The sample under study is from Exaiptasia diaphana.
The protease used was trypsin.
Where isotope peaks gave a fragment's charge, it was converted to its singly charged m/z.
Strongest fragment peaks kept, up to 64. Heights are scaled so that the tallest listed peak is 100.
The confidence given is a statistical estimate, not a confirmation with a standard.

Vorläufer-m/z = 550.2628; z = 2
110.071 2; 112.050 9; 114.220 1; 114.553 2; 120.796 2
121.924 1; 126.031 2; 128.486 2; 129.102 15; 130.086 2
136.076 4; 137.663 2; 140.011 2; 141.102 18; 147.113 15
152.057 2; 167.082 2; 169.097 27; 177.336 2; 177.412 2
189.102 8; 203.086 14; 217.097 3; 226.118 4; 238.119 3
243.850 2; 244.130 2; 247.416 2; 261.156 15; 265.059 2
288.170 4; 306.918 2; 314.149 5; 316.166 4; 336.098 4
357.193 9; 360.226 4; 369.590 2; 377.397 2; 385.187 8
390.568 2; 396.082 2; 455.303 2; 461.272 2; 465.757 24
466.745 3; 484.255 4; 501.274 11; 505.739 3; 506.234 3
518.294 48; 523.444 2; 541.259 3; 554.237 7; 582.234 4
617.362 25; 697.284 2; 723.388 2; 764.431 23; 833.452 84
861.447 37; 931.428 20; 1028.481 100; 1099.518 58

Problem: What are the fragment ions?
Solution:
y1 +K 147.113
y2 +N 261.156
y3 +V 360.226
y4 +T 461.272
y5 +G 518.294
y6 +V 617.362
y7 +F 764.431
y8 +S(+79.97) 931.428
y9 +P 1028.481
b2 +AP 169.097
b3 +S(+79.97) 336.098
b5 +FV 582.234
y1-H2O 129.102
y1-NH3 130.086
y2-NH3 244.130
y8-H3PO4 833.452
y9-H3PO4 2+ 465.757
y9-H2O 2+ 505.739
y9-NH3 2+ 506.234
b3-H3PO4 238.119
b4-H3PO4 385.187
b5-H3PO4 484.255
a2 141.102
a5 554.237
p-H3PO4 2+ 501.274
p-H2O 2+ 541.259
p 1099.518
int PS(+79.97) 265.059

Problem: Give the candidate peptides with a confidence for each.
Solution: APS(+79.97)FVGTVNK (99%)

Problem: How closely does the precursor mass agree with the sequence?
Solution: With a calculated m/z of 550.2628, the error comes to 0.0 ppm.